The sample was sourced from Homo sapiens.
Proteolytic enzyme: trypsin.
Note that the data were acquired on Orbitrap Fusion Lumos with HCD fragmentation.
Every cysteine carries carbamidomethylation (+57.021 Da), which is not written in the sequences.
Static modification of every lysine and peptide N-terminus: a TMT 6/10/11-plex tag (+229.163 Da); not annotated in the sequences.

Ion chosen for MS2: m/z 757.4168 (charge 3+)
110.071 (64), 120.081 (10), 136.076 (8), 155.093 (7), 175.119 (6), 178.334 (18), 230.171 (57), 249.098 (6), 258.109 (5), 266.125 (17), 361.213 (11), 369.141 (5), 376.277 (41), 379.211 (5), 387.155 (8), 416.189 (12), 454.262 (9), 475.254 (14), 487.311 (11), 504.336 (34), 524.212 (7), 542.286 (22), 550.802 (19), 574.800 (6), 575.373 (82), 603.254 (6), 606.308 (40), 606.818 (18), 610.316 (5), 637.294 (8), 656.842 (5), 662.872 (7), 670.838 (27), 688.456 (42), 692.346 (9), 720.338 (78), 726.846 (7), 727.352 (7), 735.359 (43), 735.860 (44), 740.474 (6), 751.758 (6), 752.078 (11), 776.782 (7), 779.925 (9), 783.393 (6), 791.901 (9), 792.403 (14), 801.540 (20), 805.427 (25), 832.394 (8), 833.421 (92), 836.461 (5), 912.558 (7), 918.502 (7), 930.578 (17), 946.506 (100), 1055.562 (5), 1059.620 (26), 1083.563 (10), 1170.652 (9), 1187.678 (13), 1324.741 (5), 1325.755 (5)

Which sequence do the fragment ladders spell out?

The precursor at m/z 757.4168 with charge 3+ has a neutral mass of 2269.229 Da.

Starting from water plus a proton (19.018), the y series reads from the C-terminus:
y1 376.277: +357.259 = K(+229.16)
y2 504.336: +128.059 = Q
y3 575.373: +71.037 = A
y4 688.456: +113.083 = L/I
y5 801.540: +113.084 = L/I
y6 930.578: +129.038 = E
y7 1059.620: +129.042 = E
y8 1187.678: +128.058 = Q
y9 1324.741: +137.063 = H
From the end of the y ladder to the whole peptide (MH+): 945.49 = unidentified residues

b ladder, read from the N-terminal end, beginning with a proton (1.007):
b1 361.213: +360.206 = M with the terminal +229.16
b2 475.254: +114.041 = N
b4 720.338: +245.084 = a gap that may be M + N (this step gives no order)
b5 833.421: +113.083 = L/I
b6 946.506: +113.085 = L/I
b7 1083.563: +137.057 = H

That gives MN<245.084>LLHQEELLAQK; these steps do not settle the rest. I and L are not distinguished.

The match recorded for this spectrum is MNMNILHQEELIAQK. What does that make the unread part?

245.084 = MN (calculated 245.083)
Peptide mass: 2269.233 Da (calculated).

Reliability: near certain
Fragment assignments: imm. H (110.07) | tag ion (230.17) | internal-QE (258.11) | internal-HQ (266.13) | b1 (361.21) | y1 (376.28) | internal-LHQ (379.21) | b2 (475.25) | y2-17 (487.31) | y2 (504.34) | internal-HQEE (524.21) | b7^2+ (542.29) | y3 (575.37) | y9^2+ (662.87) | b9^2+ (670.84) | y4 (688.46) | a4 (692.35) | b4 (720.34) | b10-17^2+ (726.85) | b10-17^2+ iso1 (727.35) | b10^2+ (735.36) | b10^2+ iso1 (735.86) | b11-17^2+ (783.39) | b11^2+ (791.90) | b11^2+ iso1 (792.40) | y5 (801.54) | a5 (805.43) | b5 (833.42) | y6 (930.58) | b6 (946.51) | y7 (1059.62) | b7 (1083.56) | y8-17 (1170.65) | y8 (1187.68) | y9 (1324.74) | y9 iso1 (1325.76)